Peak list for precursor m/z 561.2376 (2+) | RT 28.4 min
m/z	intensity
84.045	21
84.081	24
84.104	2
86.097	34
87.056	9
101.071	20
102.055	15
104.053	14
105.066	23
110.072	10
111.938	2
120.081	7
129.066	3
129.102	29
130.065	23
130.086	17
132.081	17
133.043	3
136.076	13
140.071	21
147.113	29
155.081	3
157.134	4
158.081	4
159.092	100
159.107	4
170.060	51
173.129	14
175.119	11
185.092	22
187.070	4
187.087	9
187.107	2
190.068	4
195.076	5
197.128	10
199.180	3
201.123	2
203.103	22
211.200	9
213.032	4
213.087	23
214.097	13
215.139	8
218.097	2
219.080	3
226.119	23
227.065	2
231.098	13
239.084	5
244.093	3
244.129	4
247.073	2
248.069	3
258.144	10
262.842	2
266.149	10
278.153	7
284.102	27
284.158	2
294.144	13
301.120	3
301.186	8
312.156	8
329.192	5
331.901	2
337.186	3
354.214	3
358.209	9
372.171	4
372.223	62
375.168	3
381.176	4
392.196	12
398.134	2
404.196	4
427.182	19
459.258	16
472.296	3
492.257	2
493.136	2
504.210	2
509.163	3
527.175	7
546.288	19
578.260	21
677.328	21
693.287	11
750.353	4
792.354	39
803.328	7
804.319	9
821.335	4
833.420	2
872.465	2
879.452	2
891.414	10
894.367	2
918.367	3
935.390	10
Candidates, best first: {"WNQDGENMK": "99%"}
Modified residues: none | Elemental formula: C46H68N14O17S | Theoretical neutral mass: 1120.4608 Da | Precursor mass error: -0.1 ppm | Residues the ladder does not order: N2-Q3, G5-E6
Fragment matches:
| m/z | ion |
|---|---|
| 84.05 | immonium E-H2O |
| 84.08 | immonium K-NH3 |
| 87.06 | immonium N |
| 101.07 | immonium Q |
| 102.06 | immonium E |
| 104.05 | immonium M |
| 129.10 | y1-H2O |
| 130.09 | y1-NH3 |
| 147.11 | y1 |
| 159.09 | immonium W |
| 278.15 | y2 |
| 284.10 | b2-NH3 |
| 375.17 | y3-NH3 |
| 392.20 | y3 |
| 504.21 | y4-NH3 |
| 578.26 | y5 |
| 693.29 | y6 |
| 803.33 | y7-H2O |
| 804.32 | y7-NH3 |
| 918.37 | y8-NH3 |
| 935.39 | y8 |

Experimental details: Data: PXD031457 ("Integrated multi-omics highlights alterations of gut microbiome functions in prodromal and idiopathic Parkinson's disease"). Multi-omics study (metagenomics, metatranscriptomics, metabolomics and metaproteomics) of fecal microbiomes from people with Parkinson's disease, people with idiopathic REM sleep behaviour disorder (a prodrome of Parkinson's disease) and healthy controls. These runs are label-free metaproteomics of stool samples, aimed at functional differences of the gut microbiome between the groups. Sample conditions: organism: human gut metagenome; material: feces. The proteins underwent trypsin digestion. MS/MS acquired on Q Exactive HF.